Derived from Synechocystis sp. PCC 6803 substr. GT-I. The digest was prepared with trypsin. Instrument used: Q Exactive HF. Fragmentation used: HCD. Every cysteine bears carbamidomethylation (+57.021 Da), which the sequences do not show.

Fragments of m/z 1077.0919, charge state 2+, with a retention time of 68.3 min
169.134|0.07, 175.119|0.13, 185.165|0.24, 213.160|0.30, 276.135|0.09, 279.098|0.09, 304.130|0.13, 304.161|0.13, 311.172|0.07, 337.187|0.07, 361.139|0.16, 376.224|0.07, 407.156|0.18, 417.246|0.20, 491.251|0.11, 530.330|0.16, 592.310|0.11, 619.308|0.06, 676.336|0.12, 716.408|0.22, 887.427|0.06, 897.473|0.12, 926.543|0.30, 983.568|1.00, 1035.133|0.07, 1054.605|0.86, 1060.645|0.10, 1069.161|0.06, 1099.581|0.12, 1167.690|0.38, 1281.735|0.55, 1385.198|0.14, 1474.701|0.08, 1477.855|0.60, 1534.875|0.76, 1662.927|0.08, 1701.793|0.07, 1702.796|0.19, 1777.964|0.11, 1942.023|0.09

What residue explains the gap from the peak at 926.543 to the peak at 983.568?
The interval measures 57.025 and matches glycine (G), residue mass 57.021.

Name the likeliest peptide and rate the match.
VIYDQGPVNLAGPIWLLER (0.99)

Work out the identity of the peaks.
983.568 y8, 1054.605 y9, 1534.875 y14, 1477.855 y13, 1281.735 y11, 1167.690 y10, 926.543 y7, 213.160 b2, 185.165 a2, 716.408 y5, 417.246 y3, 407.156 internal YDQ, 530.330 y4, 175.119 y1, 304.161 y2, 1099.581 b10, 676.336 b6, 1777.964 y16, 491.251 b4, 279.098 internal YD, 1662.927 y15, 311.172 internal PVN, 376.224 b3, 619.308 b5

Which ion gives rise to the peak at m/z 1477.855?
Ion: y13. m/z: 1477.855. Corresponds to the last 13 residues (PVNLAGPIWLLER), charge 1+.